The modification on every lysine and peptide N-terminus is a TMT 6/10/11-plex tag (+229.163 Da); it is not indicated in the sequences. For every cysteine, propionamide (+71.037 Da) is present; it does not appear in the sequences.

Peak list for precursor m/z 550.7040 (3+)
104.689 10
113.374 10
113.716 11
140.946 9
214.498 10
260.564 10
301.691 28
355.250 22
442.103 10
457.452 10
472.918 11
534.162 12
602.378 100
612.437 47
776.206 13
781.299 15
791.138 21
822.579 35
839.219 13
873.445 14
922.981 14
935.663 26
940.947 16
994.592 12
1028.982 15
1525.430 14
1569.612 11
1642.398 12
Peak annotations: 602.378 is y3 | 301.691 is y3^2 | 612.437 is b4 | 822.579 is b6 | 935.663 is b7
Candidate: GLLVPILLPEK
Chance of being right: 90%
PTMs: only the fixed ones
Molecular formula: C74[13C]8H142N14[15N]2O18
Error: +0.3 ppm
Share of listed intensity explained: 44%
Cleavages seen: 4 of 10
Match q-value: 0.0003
From protein: Mannose-P-dolichol utilization defect 1 protein (Mpdu1, Q9R0Q9)
Residues: 11-21
Protein's organism: Mus musculus
Observed mass: 1649.090 Da
Residues whose order the peaks leave open: G1-V4, P5-I6, P9-K11

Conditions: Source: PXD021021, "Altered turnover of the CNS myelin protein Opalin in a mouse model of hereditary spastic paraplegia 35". The sample analysed here came from Mus musculus. For digestion, trypsin was used. The spectra were recorded on LTQ Orbitrap Velos. Fragment peaks have been charge-reduced to 1+ wherever their charge could be determined.